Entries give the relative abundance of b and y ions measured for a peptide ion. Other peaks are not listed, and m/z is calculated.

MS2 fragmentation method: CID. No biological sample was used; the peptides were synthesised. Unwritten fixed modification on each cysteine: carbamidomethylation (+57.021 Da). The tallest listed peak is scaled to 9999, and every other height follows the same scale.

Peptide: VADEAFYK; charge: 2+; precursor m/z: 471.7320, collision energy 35
147.113|93 [y1];
171.113|2001 [b2];
286.140|421 [b3];
310.176|454 [y2];
329.166|1 [y5²⁺];
415.182|292 [b4];
422.198|70 [y7²⁺];
457.245|431 [y3];
486.219|147 [b5];
528.282|749 [y4];
633.288|212 [b6];
657.324|816 [y5];
772.351|9999 [y6];
796.351|226 [b7];
843.388|2287 [y7]

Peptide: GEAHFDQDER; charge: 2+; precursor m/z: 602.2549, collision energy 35
175.119|464 [y1];
187.071|90 [b2];
258.108|132 [b3];
271.622|13 [b5²⁺];
304.162|8227 [y2];
393.164|18 [b7²⁺];
395.167|1593 [b4];
405.175|8 [y6²⁺];
419.188|272 [y3];
473.704|5151 [y7²⁺];
509.223|7104 [y8²⁺];
515.199|157 [b9²⁺];
542.236|1924 [b5];
547.247|1741 [y4];
573.744|144 [y9²⁺];
657.263|1593 [b6];
662.274|2878 [y5];
785.321|405 [b7];
809.342|6269 [y6];
900.348|9999 [b8];
946.401|807 [y7];
1017.438|367 [y8];
1029.391|707 [b9];
1146.481|3 [y9]

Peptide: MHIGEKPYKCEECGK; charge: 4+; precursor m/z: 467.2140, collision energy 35
147.113|79 [y1];
182.586|18 [y3²⁺];
204.134|129 [y2];
220.110|22 [b4²⁺];
247.107|26 [y4²⁺];
269.107|4653 [b2];
304.130|14 [y7³⁺];
311.629|98 [y5²⁺];
319.493|45 [b8³⁺];
348.679|381 [b6²⁺];
358.485|32 [y8³⁺];
362.192|122 [b9³⁺];
364.165|901 [y3];
382.191|1742 [b3];
415.535|153 [b10³⁺];
433.534|586 [y10³⁺];
439.212|404 [b4];
455.691|1226 [y7²⁺];
458.550|1268 [b11³⁺];
476.548|336 [y11³⁺];
493.208|779 [y4];
495.555|3017 [y12³⁺];
501.564|168 [b12³⁺];
533.250|9999 [y13³⁺];
537.223|867 [y8²⁺];
542.784|721 [b9²⁺];
554.907|160 [b13³⁺];
568.255|2314 [b5];
573.914|516 [b14³⁺];
578.936|5766 [y14³⁺];
585.750|9984 [y9²⁺];
622.250|565 [y5];
649.797|789 [y10²⁺];
687.321|47 [b11²⁺];
696.350|674 [b6];
714.318|263 [y11²⁺];
742.829|1488 [y12²⁺];
782.281|463 [y6];
799.371|225 [y13²⁺];
910.376|152 [y7];
956.466|36 [b8];
1073.439|38 [y8];
1170.492|30 [y9]

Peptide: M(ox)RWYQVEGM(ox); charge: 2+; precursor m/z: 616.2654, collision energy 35
223.075|3977 [y2];
304.144|487 [b2];
327.147|18 [b4²⁺];
352.117|2871 [y3];
391.176|89 [b5²⁺];
440.710|126 [b6²⁺];
451.186|3982 [y4];
490.223|865 [b3];
505.232|424 [b7²⁺];
533.742|980 [b8²⁺];
542.748|167 [y8²⁺];
579.244|2024 [y5];
653.286|2724 [b4];
742.308|721 [y6];
781.345|5048 [b5];
880.413|9999 [b6];
928.387|664 [y7];
1009.456|8202 [b7];
1066.477|2746 [b8];
1084.488|81 [y8]

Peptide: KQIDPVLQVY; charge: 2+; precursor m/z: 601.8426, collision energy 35
182.081|231 [y1];
257.161|11 [b2];
281.150|876 [y2];
341.200|101 [b6²⁺];
370.245|390 [b3];
397.742|228 [b7²⁺];
409.208|435 [y3];
461.771|975 [b8²⁺];
485.272|659 [b4];
511.306|9999 [b9²⁺];
522.292|355 [y4];
582.325|17 [b5];
621.361|6 [y5];
681.393|704 [b6];
718.413|521 [y6];
794.477|1017 [b7];
833.440|338 [y7];
922.536|2184 [b8];
946.524|24 [y8];
1021.604|729 [b9];
1074.583|8 [y9]

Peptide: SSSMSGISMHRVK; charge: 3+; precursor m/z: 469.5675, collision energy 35
147.113|316 [y1];
175.071|885 [b2];
246.181|67 [y2];
262.103|125 [b3];
270.174|40 [y4²⁺];
335.694|53 [y5²⁺];
379.211|104 [y6²⁺];
402.282|353 [y3];
435.753|131 [y7²⁺];
480.176|45 [b5];
507.779|1479 [y9²⁺];
539.341|103 [y4];
573.300|2309 [y10²⁺];
581.261|103 [b11²⁺];
616.816|9999 [y11²⁺];
630.795|73 [b12²⁺];
650.281|80 [b7];
660.332|744 [y12²⁺];
670.382|82 [y5];
737.313|36 [b8];
757.414|51 [y6];
870.498|7 [y7];
1014.551|5 [y9]